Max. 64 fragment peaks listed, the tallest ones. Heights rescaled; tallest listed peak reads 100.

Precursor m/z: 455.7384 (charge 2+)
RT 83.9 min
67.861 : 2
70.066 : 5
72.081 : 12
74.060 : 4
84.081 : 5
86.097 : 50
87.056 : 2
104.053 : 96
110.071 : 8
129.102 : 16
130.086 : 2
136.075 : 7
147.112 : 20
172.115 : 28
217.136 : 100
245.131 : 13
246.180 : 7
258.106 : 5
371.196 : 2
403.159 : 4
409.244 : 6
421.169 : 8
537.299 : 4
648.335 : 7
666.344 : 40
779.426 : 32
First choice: MLEQYVK
Probability correct: 99%
Other contenders: none close
Formula: C41H67N9O12S | Precursor error: -0.8 ppm | Matched intensity: 90% | Cleavages seen: 6 of 6 | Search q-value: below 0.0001 | Protein: L-threonine dehydratase (ilvA-II, Q88CN1) | Observed mass: 909.462 Da | Residues whose order the peaks leave open: none
Marked peaks:
67.861 : 2 none
70.066 : 5 none
72.081 : 12 imm(V)
74.060 : 4 none
84.081 : 5 imm(K-NH3)
86.097 : 50 imm(L/I)
87.056 : 2 none
104.053 : 96 imm(M)
110.071 : 8 none
129.102 : 16 y1-H2O+
130.086 : 2 y1-NH3+
136.075 : 7 imm(Y)
147.112 : 20 y1+
172.115 : 28 none
217.136 : 100 a2+
245.131 : 13 b2+
246.180 : 7 y2+
258.106 : 5 internal EQ
371.196 : 2 none
403.159 : 4 internal EQY-H2O
409.244 : 6 y3+
421.169 : 8 internal EQY
537.299 : 4 y4+
648.335 : 7 y5-H2O+
666.344 : 40 y5+
779.426 : 32 y6+

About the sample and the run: Organism(s): Pseudomonas putida KT2440. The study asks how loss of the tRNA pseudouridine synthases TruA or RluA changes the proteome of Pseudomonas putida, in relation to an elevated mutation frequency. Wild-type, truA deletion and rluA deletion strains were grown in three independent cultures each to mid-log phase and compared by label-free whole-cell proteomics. Recorded for this sample: strain: PaW85 (KT2440 isogenic); material: whole cells; genotype: wild type; medium: M9 glucose + casamino acids; time: mid-log phase. Proteolysis: trypsin. The experiment used LTQ Orbitrap XL as its mass spectrometer.